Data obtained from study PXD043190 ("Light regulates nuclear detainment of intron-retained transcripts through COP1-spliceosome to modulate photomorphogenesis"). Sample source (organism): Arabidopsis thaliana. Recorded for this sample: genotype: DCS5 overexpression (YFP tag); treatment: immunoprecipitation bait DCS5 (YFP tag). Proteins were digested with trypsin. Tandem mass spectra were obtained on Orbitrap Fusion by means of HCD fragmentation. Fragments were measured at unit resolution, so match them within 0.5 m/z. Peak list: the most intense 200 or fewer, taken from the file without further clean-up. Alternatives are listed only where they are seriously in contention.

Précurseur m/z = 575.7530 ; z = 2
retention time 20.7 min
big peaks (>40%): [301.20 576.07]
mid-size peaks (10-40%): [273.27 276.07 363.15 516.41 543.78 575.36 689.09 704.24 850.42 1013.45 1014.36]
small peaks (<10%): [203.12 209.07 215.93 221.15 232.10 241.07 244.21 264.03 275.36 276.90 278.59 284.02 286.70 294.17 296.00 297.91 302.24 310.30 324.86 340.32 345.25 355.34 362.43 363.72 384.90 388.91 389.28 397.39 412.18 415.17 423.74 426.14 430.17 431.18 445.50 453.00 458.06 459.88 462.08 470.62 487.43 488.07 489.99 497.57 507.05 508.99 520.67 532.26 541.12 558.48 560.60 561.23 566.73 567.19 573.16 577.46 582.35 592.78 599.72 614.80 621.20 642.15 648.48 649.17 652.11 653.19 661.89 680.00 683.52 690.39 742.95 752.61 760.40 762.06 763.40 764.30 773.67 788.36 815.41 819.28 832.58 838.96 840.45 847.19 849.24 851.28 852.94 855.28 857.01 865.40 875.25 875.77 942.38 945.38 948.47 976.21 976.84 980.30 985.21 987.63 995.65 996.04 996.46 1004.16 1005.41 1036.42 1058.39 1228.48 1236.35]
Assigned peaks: y2 276.07, y3 363.15, y7 763.40, y8 850.42, y9 1013.45, b2 301.20, b6 689.09, b7 788.36, b8 875.25, a2 273.27, a4 431.18, precursor-H2O++ 566.73, y8 M+1 851.28
Best hit: HYSADDVSEK
Chance of being right: 99%
Modifications: none
Elemental formula: C48H71N13O20
Error: -2.1 ppm
Backbone bonds with an ion: 6 of 9
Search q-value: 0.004
Neutral mass: 1149.491 Da
Peptide ends: one end was not made by the enzyme
Residues whose order the peaks leave open: A4-D6, E9-K10